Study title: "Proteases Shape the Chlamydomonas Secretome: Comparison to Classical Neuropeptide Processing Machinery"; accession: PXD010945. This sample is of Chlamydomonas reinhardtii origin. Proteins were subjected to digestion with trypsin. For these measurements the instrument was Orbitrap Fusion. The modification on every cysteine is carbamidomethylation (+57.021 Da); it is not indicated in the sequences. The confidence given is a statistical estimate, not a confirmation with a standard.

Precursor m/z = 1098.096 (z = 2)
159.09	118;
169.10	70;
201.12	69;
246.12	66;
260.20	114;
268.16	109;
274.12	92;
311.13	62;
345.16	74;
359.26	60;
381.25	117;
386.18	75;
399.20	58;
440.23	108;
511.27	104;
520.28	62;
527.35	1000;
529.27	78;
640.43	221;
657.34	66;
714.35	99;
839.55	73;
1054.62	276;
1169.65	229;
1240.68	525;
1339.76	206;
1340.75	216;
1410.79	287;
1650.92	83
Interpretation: ALSWAQQAVADGSAAQLPAVLK (0.99)
Modifications: none
Elemental formula: C98H159N27O30
Calculated mass: 2194.1746 Da
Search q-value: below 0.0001
Source protein: DUF924 domain-containing protein (CHLRE_07g329650v5, A0A2K3DJU8)
Measured neutral mass: 2194.177 Da
Peak assignments: imm W 159.09 | internal PA 169.10 | internal LS 201.12 | y2+ 260.20 | internal PAV 268.16 | internal SW 274.12 | internal SWA 345.16 | y3+ 359.26 | internal LPAV 381.25 | internal WAQ 386.18 | internal AQQA 399.20 | b4-H2O+ 440.23 | b5-H2O+ 511.27 | y5+ 527.35 | b5+ 529.27 | y6+ 640.43 | b6+ 657.34 | y11+ 1054.62 | y12+ 1169.65 | y13+ 1240.68 | y14+ 1339.76 | y14+ iso1 1340.75 | y15+ 1410.79